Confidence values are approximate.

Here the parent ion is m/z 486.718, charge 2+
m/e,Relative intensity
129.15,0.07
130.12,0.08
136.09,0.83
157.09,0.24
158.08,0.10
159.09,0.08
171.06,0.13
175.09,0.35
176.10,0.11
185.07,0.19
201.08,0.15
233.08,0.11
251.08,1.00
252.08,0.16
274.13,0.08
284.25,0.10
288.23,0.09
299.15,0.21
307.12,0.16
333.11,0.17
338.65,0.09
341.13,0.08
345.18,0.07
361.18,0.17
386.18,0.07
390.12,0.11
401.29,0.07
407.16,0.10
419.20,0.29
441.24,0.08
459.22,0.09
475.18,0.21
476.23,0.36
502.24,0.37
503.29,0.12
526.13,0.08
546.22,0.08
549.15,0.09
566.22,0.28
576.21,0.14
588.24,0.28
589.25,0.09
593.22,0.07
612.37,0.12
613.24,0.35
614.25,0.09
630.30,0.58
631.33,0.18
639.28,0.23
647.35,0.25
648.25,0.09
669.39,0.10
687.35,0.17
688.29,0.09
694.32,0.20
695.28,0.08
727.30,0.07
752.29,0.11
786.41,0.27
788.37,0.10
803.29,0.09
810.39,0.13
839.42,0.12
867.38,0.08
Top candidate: DYQM[+15.9949]MLR
ID confidence: fairly high
Modified residues: oxidation on M4 | Formula: C40H65N11O13S2 | Calculated mass: 971.4205 Da | Backbone bonds with an ion: 5 of 6 | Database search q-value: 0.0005 | Order not fixed by the main ion series: D1-Y2
Identified fragments: y1 at 175.09 | y2 at 288.23 | y3 at 419.20 | y4 at 566.22 | y5 at 694.32 | b3 at 407.16 | y1-H2O at 157.09 | y3-H2O at 401.29 | b3-NH3 at 390.12 | a2 at 251.08 | a4 at 526.13 | imm. Y at 136.09 | y5 M+1 at 695.28

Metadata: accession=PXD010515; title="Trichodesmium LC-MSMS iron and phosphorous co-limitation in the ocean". The material is from Trichodesmium erythraeum IMS101. Recorded for this sample: strain: IMS101. Digestion protease: trypsin. Analysis was carried out on Orbitrap Fusion. Expect fragment mass errors of up to 0.5 m/z.